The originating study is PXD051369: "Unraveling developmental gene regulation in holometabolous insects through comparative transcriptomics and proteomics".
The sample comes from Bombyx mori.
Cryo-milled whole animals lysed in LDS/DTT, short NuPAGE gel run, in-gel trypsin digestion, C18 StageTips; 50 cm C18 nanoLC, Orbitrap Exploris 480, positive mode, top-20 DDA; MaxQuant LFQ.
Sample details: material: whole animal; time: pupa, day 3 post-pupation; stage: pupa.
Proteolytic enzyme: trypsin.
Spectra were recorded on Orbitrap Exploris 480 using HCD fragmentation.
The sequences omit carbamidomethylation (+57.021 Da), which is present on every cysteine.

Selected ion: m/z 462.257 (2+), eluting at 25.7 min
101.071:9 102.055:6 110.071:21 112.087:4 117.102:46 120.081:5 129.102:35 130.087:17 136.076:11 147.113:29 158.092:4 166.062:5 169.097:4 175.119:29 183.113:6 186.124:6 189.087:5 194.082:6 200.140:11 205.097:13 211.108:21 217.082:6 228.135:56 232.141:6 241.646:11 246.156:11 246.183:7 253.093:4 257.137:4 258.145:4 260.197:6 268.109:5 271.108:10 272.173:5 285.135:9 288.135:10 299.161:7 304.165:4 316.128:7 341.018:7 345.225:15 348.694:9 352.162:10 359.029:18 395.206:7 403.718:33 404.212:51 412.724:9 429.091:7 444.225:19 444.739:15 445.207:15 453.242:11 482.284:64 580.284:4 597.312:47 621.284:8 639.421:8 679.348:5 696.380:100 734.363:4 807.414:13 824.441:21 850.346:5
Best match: VQVDHVAR - 99%
Modifications: none; Monoisotopic mass: 922.4985 Da
Ions assigned: 101.071 Imm-Q; 110.071 Imm-H; 112.087 Imm-R-NH3; 158.092 y1-NH3+; 175.119 y1+; 200.140 a2+; 211.108 b2-NH3+; 228.135 b2+; 241.646 y4++; 246.156 y2+; 253.093 int. DH; 299.161 y5++; 345.225 y3+; 348.694 y6++; 352.162 int. VDH; 403.718 y7-H2O++; 404.212 y7-NH3++; 412.724 y7++; 482.284 y4+; 580.284 y5-NH3+; 597.312 y5+; 679.348 y6-NH3+; 696.380 y6+; 807.414 y7-NH3+; 824.441 y7+